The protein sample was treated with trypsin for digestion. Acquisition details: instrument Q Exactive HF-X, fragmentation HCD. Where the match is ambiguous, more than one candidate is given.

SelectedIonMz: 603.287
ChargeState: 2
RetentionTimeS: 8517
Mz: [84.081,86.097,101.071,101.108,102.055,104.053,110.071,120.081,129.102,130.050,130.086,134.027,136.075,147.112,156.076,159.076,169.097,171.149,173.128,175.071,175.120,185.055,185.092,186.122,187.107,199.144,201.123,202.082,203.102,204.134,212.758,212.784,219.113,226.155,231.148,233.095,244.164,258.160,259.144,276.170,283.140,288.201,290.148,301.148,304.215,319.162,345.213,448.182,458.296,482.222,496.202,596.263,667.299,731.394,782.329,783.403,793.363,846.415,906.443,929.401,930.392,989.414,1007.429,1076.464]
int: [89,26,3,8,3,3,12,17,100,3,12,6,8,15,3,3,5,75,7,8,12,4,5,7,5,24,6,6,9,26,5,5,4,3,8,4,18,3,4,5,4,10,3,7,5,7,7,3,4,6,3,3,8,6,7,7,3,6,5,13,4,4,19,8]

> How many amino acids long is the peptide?
Peptide length = 11 residues.

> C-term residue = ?
It is lysine (K).

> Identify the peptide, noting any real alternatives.
#1 VVC[Carboxymethyl]DGTDLTPK [0.98]

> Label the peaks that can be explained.
- K-NH3 immonium, 84.081
- L/I immonium, 86.097
- K immonium, 101.108
- y1-H2O, 129.102
- y1-NH3, 130.086
- y1, 147.112
- a2, 171.149
- b2, 199.144
- y2-H2O, 226.155
- y2, 244.164
- y3, 345.213
- y4, 458.296
- y7, 731.394
- y8, 846.415
- y9-H2O, 989.414
- y9, 1007.429

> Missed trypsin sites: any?
None.

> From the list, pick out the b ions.
b2.

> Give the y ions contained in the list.
y1, y2, y3, y4, y7, y8 and y9.